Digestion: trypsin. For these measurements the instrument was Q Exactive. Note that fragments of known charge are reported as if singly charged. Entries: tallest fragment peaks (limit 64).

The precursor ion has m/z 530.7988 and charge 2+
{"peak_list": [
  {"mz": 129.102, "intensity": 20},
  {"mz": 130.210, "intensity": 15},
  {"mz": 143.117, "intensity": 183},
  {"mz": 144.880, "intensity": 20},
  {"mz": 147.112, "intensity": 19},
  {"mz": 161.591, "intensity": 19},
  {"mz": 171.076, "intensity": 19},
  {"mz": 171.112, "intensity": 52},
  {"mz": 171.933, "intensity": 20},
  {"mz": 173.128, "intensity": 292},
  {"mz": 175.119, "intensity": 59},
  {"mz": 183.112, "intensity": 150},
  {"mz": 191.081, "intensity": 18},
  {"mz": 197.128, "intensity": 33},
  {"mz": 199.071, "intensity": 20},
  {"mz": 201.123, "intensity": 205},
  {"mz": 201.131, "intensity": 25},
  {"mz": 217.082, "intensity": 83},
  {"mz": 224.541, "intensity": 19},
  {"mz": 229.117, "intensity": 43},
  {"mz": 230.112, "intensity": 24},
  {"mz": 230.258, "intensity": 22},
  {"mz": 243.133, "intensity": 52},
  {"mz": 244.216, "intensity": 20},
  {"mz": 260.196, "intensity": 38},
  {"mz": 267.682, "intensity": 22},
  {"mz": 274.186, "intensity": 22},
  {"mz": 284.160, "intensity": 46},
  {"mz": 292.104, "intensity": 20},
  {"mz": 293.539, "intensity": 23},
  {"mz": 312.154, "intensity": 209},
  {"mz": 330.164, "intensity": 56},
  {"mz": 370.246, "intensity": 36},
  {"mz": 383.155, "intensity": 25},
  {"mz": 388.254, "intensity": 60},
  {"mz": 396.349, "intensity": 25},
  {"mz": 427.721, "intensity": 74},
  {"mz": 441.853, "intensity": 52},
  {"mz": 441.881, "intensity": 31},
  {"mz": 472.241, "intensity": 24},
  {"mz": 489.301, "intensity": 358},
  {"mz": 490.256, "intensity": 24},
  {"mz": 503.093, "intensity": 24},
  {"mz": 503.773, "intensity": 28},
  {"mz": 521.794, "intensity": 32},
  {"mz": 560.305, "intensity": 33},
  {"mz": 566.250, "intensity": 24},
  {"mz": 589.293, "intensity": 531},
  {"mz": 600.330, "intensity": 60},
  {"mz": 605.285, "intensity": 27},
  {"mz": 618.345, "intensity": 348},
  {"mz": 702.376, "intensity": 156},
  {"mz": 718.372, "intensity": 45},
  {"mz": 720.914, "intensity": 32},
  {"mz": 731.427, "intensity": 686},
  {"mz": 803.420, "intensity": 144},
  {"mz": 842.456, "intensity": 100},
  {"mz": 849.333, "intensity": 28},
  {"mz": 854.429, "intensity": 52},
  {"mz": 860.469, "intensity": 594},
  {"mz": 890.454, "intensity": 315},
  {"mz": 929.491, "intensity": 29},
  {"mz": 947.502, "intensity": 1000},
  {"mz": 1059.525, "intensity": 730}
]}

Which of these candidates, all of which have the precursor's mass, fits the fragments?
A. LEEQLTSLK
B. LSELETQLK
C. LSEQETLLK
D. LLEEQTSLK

Answer: B
Tally of matched b and y ions: 4 for A, 10 for B, 7 for C and 3 for D.

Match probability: 99%
Peak labels: 129.102 -> y1-H2O, 147.112 -> y1, 173.128 -> a2, 183.112 -> b2-H2O, 199.071 -> int(SE-H2O), 201.123 -> b2, 217.082 -> int(SE), 230.112 -> int(TQ), 243.133 -> int(EL), 260.196 -> y2, 312.154 -> b3-H2O, 330.164 -> b3, 370.246 -> y3-H2O, 388.254 -> y3, 472.241 -> int(LETQ), 489.301 -> y4, 521.794 -> parent-H2O++, 600.330 -> y5-H2O, 618.345 -> y5, 731.427 -> y6, 842.456 -> y7-H2O, 860.469 -> y7, 929.491 -> y8-H2O, 947.502 -> y8